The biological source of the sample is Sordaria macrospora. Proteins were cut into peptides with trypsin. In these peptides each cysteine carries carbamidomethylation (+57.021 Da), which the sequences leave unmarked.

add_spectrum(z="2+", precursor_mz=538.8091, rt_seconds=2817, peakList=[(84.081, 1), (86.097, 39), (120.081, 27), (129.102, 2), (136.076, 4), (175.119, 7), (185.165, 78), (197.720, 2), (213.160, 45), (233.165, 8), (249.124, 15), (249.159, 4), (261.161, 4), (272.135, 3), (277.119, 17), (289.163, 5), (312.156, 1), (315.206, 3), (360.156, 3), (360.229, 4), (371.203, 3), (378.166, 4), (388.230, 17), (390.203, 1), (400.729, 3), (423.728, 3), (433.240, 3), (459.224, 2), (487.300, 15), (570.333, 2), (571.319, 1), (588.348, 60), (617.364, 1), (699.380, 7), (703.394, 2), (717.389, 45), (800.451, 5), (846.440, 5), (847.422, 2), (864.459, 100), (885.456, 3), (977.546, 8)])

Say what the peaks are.
175.119 = y1+; 289.163 = y2+; 388.230 = y3+; 487.300 = y4+; 588.348 = y5+; 717.389 = y6+; 864.459 = y7+; 977.546 = y8+; 213.160 = b2+; 360.229 = b3+; 272.135 = y2-NH3+; 371.203 = y3-NH3+; 570.333 = y5-H2O+; 571.319 = y5-NH3+; 699.380 = y6-H2O+; 423.728 = y7-H2O++; 185.165 = a2+; 233.165 = internal LF-CO; 249.124 = internal FE-CO; 261.161 = internal LF; 277.119 = internal FE; 360.156 = internal FET-H2O; 378.166 = internal FET; 390.203 = internal LFE; 86.097 = imm(L/I); 120.081 = imm(F)

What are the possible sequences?
VLFETVVNR
Match probability: 0.99
Alternative assignments: none close

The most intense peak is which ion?
m/z 864.459 is identified as y7+, representing the last 7 residues (FETVVNR), charge 1+.

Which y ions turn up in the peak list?
y1, y2, y3, y4, y5, y6, y7 and y8.

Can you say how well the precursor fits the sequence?
Theory gives m/z 538.8086; the error is then +1.0 ppm.

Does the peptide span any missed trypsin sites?
No site was missed.